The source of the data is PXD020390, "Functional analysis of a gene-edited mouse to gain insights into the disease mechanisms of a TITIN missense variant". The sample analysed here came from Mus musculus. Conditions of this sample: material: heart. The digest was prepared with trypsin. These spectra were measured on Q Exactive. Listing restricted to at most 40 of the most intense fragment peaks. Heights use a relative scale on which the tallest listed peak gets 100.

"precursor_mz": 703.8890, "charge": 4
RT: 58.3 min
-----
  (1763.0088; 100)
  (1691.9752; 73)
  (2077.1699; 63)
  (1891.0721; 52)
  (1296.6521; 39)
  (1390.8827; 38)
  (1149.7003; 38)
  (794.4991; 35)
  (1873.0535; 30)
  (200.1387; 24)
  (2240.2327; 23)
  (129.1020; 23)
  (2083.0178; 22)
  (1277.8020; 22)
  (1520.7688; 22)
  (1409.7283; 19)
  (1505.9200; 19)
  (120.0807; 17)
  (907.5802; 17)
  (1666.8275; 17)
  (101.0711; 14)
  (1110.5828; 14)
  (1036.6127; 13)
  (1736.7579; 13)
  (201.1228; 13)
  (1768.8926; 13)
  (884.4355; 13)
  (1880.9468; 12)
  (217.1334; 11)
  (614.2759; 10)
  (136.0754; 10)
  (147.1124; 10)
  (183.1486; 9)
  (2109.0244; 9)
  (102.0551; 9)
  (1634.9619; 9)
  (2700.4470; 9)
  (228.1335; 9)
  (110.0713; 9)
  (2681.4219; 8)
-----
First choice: LPFNTYSVQAGEDLKIEIPVIGRPR [confident, 99%]
PTMs: none | Intensity explained: 70% | Protein match: Titin (Ttn, A2ASS6) | Observed mass: 2811.527 Da | Residues whose order the peaks leave open: L1-T5, S7-V8, P19-R25
Peak labels: 101.07 -> immonium Q, 102.06 -> immonium E, 120.08 -> immonium F, 136.08 -> immonium Y, 183.15 -> a2, 200.14 -> internal-VQ-CO, 228.13 -> internal-VQ, 794.50 -> y7, 907.58 -> y8, 1036.61 -> y9, 1149.70 -> y10, 1277.80 -> y11, 1390.88 -> y12, 1505.92 -> y13, 1634.96 -> y14, 1691.98 -> y15, 1763.01 -> y16, 1873.05 -> y17-H2O, 1891.07 -> y17, 2077.17 -> y19, 2240.23 -> y20, 2681.42 -> y24-H2O